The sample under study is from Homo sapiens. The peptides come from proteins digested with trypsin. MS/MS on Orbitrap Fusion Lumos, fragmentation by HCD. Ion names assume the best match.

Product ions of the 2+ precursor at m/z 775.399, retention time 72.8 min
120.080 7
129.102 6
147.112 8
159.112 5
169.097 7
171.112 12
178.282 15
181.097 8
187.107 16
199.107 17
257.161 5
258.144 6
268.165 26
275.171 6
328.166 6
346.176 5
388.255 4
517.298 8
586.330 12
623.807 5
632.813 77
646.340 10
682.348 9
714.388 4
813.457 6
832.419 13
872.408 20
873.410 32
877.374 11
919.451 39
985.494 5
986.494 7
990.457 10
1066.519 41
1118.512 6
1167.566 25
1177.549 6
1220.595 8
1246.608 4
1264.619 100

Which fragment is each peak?
1264.619 (y10) | 632.813 (y10^2) | 1066.519 (y8) | 919.451 (y7) | 268.165 (b3-18) | 1167.566 (y9) | 199.107 (internal PT) | 187.107 (b2) | 832.419 (y6) | 171.112 (internal PT-28) | 646.340 (y5) | 682.348 (y11^2) | 517.298 (y4) | 147.112 (y1) | 181.097 (internal PT-18) | 169.097 (b2-18) | 120.080 (Imm-F) | 129.102 (y1-18) | 275.171 (y2) | 258.144 (y2-17) | 328.166 (internal PTF-18) | 346.176 (internal PTF) | 623.807 (y10-18^2) | 159.112 (a2) | 257.161 (y2-18) | 388.255 (y3) | 1246.608 (y10-18)

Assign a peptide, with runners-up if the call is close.
* VSVPTFSWEEIQK - 0.99

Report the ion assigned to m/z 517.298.
The ion y4 accounts for m/z 517.298: the last 4 residues (EIQK), charge 1+.

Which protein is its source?
Acyl-CoA 6-desaturase (FADS2, O95864), residues 16 to 28.

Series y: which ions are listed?
y1, y2, y3, y4, y5, y6, y7, y8, y9, y10 and y11.